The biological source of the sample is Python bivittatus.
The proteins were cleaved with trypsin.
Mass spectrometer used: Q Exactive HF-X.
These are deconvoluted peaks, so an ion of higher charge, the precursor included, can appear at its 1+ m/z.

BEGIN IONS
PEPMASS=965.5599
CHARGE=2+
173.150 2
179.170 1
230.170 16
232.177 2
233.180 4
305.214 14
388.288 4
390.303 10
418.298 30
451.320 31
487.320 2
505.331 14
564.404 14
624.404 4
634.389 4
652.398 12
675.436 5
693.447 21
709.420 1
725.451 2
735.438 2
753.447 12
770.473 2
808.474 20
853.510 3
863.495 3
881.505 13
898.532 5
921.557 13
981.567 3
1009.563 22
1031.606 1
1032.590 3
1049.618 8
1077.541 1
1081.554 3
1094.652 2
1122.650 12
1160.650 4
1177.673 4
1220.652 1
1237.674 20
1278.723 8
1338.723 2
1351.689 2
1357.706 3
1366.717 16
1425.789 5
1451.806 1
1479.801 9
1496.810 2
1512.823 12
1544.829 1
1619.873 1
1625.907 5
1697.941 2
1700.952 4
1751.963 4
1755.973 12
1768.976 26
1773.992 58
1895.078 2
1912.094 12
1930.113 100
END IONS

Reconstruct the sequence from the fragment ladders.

At charge 2+, a precursor m/z of 965.5599 gives a neutral mass of 1929.105 Da.

y series (read from the C-terminus; start 19.018, water plus a proton):
y1 451.320: +432.302 = K(+304.21)
y2 564.404: +113.084 = L/I
y3 693.447: +129.043 = E
y4 808.474: +115.027 = D
y5 921.557: +113.083 = L/I
y6 1049.618: +128.061 = Q
y7 1177.673: +128.055 = Q
y8 1278.723: +101.050 = T
y9 1425.789: +147.066 = F
y10 1512.823: +87.034 = S
Final y -> MH+: 417.29 = L/I with the terminal +304.21

The b ions, taken from the N-terminus, build up from a proton (1.007):
b1 418.298: +417.291 = L/I with the terminal +304.21
b2 505.331: +87.033 = S
b3 652.398: +147.067 = F
b4 753.447: +101.049 = T
b5 881.505: +128.058 = Q
b6 1009.563: +128.058 = Q
b7 1122.650: +113.087 = L/I
b8 1237.674: +115.024 = D
b9 1366.717: +129.043 = E
b10 1479.801: +113.084 = L/I
End of the b ladder to MH+ - H2O: 432.30 = K(+304.21)

The match is [TMTpro]-LSFTQQIDELK[TMTpro] (calculated mass 1929.107 Da). These steps cannot tell L from I.

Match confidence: 99%
Fragment matches: 451.32 y1+ +K[TMTpro]; 564.40 y2+ +L; 693.45 y3+ +E; 808.47 y4+ +D; 921.56 y5+ +I; 1049.62 y6+ +Q; 1177.67 y7+ +Q; 1278.72 y8+ +T; 1425.79 y9+ +F; 1512.82 y10+ +S; 418.30 b1+ +[TMTpro]-L; 505.33 b2+ +S; 652.40 b3+ +F; 753.45 b4+ +T; 881.51 b5+ +Q; 1009.56 b6+ +Q; 1122.65 b7+ +I; 1237.67 b8+ +D; 1366.72 b9+ +E; 1479.80 b10+ +L; 675.44 y3-H2O+; 1031.61 y6-H2O+; 1032.59 y6-NH3+; 1160.65 y7-NH3+; 487.32 b2-H2O+; 634.39 b3-H2O+; 735.44 b4-H2O+; 863.50 b5-H2O+; 1220.65 b8-NH3+; 390.30 a1+; 624.40 a3+; 725.45 a4+; 853.51 a5+; 981.57 a6+; 1094.65 a7+; 1338.72 a9+; 1451.81 a10+; 1930.11 prec+; 305.21 whole tag